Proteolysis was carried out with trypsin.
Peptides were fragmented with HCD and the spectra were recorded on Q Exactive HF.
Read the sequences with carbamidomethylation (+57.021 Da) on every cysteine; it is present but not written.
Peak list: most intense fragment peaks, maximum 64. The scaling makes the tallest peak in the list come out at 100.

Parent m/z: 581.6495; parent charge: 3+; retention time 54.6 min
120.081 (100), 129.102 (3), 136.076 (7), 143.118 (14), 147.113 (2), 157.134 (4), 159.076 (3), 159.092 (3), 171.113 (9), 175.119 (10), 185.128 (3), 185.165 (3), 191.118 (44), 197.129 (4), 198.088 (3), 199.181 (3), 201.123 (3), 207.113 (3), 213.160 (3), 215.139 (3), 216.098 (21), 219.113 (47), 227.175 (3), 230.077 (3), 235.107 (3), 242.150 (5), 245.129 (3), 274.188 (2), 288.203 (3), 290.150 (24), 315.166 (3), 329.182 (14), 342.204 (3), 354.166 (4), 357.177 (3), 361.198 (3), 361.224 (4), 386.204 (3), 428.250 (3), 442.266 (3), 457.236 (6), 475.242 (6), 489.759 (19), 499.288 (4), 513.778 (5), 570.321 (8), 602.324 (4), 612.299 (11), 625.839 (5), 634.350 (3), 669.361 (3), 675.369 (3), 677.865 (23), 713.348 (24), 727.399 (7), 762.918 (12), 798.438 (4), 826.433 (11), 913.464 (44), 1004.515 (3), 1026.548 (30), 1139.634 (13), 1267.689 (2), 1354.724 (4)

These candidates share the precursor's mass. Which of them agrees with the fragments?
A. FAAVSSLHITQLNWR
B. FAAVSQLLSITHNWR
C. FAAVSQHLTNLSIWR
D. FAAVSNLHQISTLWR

B

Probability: 99%
Fragment matches: imm. F (120.081), internal AV-CO (143.118), imm. W (159.092), internal AV (171.113), y1 (175.119), a2 (191.118), internal IT-H2O (197.129), internal SQ-H2O (198.088), internal LL-CO (199.181), internal LS (201.123), internal IT (215.139), internal SQ (216.098), b2 (219.113), internal LL (227.175), internal QL (242.150), b3 (290.150), internal VSQ (315.166), internal SQL (329.182), y5(2+) (357.177), y2 (361.198), internal AVSQ (386.204), internal VSQL (428.250), internal SQLL (442.266), y7(2+) (457.236), y3 (475.242), y8(2+) (513.778), y9(2+) (570.321), y4 (612.299), y10(2+) (634.350), y11(2+) (677.865), y5 (713.348), y12(2+) (727.399), y13(2+) (762.918), y14(2+) (798.438), y6 (826.433), y7 (913.464), y8 (1026.548), y9 (1139.634), y10 (1267.689), y11 (1354.724)